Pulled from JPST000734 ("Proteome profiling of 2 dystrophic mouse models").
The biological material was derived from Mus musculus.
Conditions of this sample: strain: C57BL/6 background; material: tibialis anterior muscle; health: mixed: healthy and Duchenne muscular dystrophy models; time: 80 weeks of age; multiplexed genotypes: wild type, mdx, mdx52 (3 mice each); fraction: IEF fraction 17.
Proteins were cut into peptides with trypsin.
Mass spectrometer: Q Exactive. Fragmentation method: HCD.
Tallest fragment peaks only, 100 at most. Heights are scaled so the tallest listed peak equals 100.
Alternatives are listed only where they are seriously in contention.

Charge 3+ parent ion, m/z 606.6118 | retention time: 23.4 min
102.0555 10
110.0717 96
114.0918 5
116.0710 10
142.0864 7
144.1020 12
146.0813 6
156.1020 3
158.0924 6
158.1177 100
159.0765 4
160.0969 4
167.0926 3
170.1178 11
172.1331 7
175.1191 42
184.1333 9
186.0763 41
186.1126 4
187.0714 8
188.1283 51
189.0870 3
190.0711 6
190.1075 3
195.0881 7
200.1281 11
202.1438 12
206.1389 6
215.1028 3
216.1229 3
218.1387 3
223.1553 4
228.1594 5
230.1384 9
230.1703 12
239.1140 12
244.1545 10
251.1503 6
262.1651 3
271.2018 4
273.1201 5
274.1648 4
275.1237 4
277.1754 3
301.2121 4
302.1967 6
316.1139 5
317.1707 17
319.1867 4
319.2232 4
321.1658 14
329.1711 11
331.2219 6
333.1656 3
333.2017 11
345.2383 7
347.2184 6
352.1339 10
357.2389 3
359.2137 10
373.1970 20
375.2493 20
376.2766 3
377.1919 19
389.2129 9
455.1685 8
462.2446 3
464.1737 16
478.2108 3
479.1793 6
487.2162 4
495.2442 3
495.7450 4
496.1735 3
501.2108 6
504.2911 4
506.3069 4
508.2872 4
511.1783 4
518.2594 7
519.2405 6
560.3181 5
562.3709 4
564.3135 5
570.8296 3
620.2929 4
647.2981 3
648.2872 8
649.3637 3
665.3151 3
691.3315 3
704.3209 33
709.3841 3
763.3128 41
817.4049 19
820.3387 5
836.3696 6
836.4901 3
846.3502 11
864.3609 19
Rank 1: [+229.1629]-EC[+57.0215]EDTHLGEEVDR, probability 99%
Modified residues: a TMT 6/10/11-plex tag on the N-terminus and carbamidomethylation on C2 | Molecular formula: C70[13C]4H117N20[15N]O30S | Monoisotopic mass: 1816.8100 Da | Intensity explained: 35% | Cleavages seen: 11 of 12 | From protein: Nardilysin (Nrdc, Q8BHG1) | Organism: Mus musculus | Measured neutral mass: 1816.814 Da | Stretches of unproven order: V11-D12
Ion assignments:
102.0555  immonium E
110.0717  immonium H
158.0924  y_1-NH3
175.1191  y_1
230.1703  whole tag
273.1201  y_2-NH3
316.1139  internal GEE
331.2219  a_1
359.2137  b_1
389.2129  y_3
501.2108  b_6^2
518.2594  y_4
519.2405  b_2
620.2929  a_3
647.2981  y_5
648.2872  b_3
704.3209  y_6
763.3128  b_4
817.4049  y_7
836.3696  a_5
846.3502  b_5-H2O
864.3609  b_5